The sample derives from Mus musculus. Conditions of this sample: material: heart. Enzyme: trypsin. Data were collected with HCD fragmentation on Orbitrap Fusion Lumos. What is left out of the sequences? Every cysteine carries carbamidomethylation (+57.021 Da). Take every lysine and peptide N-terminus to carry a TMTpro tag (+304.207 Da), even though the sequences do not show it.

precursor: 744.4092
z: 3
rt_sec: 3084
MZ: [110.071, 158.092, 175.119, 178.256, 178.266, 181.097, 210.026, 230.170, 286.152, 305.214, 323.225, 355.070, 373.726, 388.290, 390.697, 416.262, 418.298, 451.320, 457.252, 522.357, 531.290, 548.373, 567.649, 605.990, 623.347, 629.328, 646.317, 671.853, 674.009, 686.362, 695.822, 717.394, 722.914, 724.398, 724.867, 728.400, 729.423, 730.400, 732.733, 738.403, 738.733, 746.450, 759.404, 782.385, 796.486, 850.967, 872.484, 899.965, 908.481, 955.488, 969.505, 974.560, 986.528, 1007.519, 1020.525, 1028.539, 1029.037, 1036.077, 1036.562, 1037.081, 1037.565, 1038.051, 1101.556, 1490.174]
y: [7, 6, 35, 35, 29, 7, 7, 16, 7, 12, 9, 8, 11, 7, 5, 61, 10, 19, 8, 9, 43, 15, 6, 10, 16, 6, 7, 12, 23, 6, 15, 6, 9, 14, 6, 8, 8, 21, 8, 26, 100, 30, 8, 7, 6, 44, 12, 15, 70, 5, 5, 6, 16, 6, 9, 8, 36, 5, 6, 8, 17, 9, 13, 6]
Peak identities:
y1 +R	175.12
y3 +LQ	416.26
y4 +D	531.29
y5 +D	646.32
y6 +I	759.40
y7 +L	872.48
y8 +N	986.53
y9 +D	1101.56
y10(2+) +R	629.33
b4	746.45
b4(2+)	373.73
b6 +VE	974.56
b8(2+) +RD	623.35
b12(2+)	850.97
b13(2+) +D	908.48
y1-17	158.09
y2-17	286.15
y8-17	969.51
b4-17	729.42
b9-17(2+)	671.85
b10-17(2+)	728.40
b13-17(2+)	899.97
prec-18(3+)	738.40
prec-17(3+)	738.73
intact tag	305.21
Matches:
#1 ARVDVERDNLIDDLQR (prob. 99%)
Modifications: only the fixed ones; Elemental formula: C87[13C]7H160N28[15N]2O32; Explained intensity: 57%; Residues whose order the peaks leave open: A1-D4, V5-E6, L14-Q15